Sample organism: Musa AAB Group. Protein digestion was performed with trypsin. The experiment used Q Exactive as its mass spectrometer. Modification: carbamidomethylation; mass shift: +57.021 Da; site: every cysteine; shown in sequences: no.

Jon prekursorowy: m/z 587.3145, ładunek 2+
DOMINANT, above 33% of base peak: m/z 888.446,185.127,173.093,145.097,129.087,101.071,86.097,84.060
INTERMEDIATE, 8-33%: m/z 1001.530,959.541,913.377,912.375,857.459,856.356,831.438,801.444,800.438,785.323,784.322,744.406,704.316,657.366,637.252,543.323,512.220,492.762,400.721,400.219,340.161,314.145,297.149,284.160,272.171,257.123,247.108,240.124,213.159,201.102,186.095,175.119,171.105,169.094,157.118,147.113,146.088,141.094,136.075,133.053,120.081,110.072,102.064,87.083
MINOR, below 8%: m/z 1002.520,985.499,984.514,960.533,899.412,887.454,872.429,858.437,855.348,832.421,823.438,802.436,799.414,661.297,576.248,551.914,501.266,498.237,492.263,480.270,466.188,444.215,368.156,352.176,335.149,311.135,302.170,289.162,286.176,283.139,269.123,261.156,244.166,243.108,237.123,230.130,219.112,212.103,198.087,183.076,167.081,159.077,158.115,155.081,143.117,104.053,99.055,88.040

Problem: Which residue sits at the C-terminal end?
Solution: Arginine, R.

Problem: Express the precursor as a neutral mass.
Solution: The value is 1172.614 Da, the product of (m/z − 1.00728) and 2.

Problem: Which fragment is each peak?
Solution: 175.119 (y1), 543.323 (y5), 657.366 (y6), 744.406 (y7), 831.438 (y8), 888.446 (y9), 1001.530 (y10), 501.266 (y10++), 173.093 (b2), 286.176 (b3), 984.514 (y10-NH3), 492.263 (y10-H2O++), 492.762 (y10-NH3++), 155.081 (b2-H2O), 145.097 (a2), 86.097 (immonium L/I)

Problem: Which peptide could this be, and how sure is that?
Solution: {"TALGSSNPSALR": 0.99}